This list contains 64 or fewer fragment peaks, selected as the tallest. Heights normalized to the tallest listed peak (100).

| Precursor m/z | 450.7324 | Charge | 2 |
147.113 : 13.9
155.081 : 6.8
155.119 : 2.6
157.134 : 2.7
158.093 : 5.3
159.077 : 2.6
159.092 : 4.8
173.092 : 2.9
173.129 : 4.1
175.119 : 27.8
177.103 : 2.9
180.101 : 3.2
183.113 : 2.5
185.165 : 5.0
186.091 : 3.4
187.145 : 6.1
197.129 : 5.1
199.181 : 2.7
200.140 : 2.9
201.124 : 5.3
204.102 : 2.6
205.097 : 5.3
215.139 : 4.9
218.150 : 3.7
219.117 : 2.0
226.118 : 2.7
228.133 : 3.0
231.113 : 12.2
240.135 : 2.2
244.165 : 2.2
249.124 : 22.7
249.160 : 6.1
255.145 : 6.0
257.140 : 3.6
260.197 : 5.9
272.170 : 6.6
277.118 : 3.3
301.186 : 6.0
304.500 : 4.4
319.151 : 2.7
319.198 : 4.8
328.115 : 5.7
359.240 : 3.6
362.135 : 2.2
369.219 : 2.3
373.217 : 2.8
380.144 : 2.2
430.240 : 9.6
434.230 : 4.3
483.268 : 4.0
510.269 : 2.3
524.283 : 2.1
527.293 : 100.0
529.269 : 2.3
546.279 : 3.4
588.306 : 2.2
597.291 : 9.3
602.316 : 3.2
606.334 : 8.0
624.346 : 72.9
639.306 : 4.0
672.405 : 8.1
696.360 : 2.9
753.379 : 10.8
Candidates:
- EFPPGTPR (very high)
Modified residues: none
Chemical formula: C41H61N11O12
Calculated monoisotopic mass: 899.4501 Da
Precursor error: +0.1 ppm
Share of listed intensity explained: 56%
Backbone bonds with an ion: 6 of 7
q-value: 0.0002
Protein match: DNA-dependent protein kinase catalytic subunit (PRKDC, P78527)
Protein positions: 1728-1735
Order taken from the database: E1-F2
Annotated peaks: 155.081 [internal PG] | 158.093 [y_1-NH3] | 159.077 [internal GT] | 175.119 [y_1] | 249.124 [a_2] | 255.145 [y_2-NH3] | 272.170 [y_2] | 277.118 [b_2] | 373.217 [y_3] | 430.240 [y_4] | 510.269 [y_5-NH3] | 527.293 [y_5] | 606.334 [y_6-H2O] | 624.346 [y_6]

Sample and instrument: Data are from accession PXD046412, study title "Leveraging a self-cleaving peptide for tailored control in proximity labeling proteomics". The sample analysed here came from Homo sapiens. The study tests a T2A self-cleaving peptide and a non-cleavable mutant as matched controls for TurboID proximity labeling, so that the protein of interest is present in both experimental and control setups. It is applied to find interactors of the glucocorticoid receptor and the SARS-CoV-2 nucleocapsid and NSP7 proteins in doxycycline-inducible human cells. Experimental condition: material: cells; extract: streptavidin pull-down of biotinylated proteins. Protease used: trypsin. The spectra were recorded on Q Exactive HF. Peaks come from MaxQuant's processed lists, in which most multiply charged fragments are given as 1+.